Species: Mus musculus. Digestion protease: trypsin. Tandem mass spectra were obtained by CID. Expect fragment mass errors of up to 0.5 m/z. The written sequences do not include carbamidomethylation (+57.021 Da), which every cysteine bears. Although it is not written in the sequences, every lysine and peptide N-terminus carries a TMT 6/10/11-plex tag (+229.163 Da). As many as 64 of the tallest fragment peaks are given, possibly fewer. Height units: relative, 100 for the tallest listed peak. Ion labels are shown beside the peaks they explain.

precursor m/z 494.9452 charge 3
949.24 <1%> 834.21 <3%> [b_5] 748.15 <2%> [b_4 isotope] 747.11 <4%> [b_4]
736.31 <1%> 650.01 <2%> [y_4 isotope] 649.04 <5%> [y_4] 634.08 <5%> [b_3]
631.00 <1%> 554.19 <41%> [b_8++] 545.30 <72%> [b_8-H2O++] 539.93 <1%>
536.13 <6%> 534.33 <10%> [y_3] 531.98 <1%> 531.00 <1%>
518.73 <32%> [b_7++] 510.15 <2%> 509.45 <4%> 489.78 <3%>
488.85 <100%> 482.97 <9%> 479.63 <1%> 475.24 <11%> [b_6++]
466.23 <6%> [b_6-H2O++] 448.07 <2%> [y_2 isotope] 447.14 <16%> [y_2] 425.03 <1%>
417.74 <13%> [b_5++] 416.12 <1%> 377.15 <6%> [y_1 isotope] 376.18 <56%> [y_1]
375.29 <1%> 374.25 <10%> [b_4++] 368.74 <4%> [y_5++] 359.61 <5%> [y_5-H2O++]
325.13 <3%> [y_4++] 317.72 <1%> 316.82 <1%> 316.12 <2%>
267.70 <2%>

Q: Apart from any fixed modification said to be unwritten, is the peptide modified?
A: No modification to report.

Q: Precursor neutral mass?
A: Mass (neutral) 1481.814 Da, computed as (m/z − 1.00728) × 3.

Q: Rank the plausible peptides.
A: EFQLSDSAK (0.99)